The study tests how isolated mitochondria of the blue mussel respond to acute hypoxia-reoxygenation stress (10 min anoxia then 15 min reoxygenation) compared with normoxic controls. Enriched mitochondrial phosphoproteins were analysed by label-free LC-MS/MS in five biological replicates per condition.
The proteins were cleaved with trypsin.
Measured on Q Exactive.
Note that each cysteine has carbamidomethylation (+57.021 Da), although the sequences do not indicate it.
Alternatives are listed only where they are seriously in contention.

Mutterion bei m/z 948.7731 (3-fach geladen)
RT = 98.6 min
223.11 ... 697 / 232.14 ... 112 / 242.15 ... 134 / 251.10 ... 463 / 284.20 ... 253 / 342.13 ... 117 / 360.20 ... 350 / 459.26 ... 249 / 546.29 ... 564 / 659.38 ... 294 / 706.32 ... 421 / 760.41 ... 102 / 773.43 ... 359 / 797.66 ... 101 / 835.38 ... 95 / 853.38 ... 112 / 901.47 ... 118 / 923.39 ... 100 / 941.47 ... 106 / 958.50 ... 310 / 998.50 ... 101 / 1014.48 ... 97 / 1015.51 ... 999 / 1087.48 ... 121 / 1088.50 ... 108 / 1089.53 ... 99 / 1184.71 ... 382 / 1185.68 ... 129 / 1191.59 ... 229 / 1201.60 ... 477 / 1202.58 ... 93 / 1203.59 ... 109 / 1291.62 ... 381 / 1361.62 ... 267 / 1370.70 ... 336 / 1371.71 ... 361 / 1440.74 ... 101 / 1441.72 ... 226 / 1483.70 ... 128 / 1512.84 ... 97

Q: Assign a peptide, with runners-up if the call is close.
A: SYVEGLADKLDYECGEGGQNLSVGQR (prob. 99%)

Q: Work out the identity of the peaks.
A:
ion	m/z
a2	223.11
GLA internal	242.15
b2	251.10
y3	360.20
y4	459.26
y5	546.29
y6	659.38
y7	773.43
b8	835.38
y8	901.47
y9-17	941.47
y9	958.50
y10-17	998.50
y10	1015.51
b11	1191.59
y12	1201.60
y13	1361.62
b13	1483.70

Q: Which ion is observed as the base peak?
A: Identity of m/z 1015.51: y10 - the last 10 residues (GGQNLSVGQR), charge 1+.

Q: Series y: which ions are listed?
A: y3, y4, y5, y6, y7, y8, y9, y10, y12 and y13.

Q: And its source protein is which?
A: ABC-type glutathione-S-conjugate transporter (MEDL_3617, A0A8S3PYI9), residues 1058 to 1083.

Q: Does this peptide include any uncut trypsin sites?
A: The peptide has 1, after K9.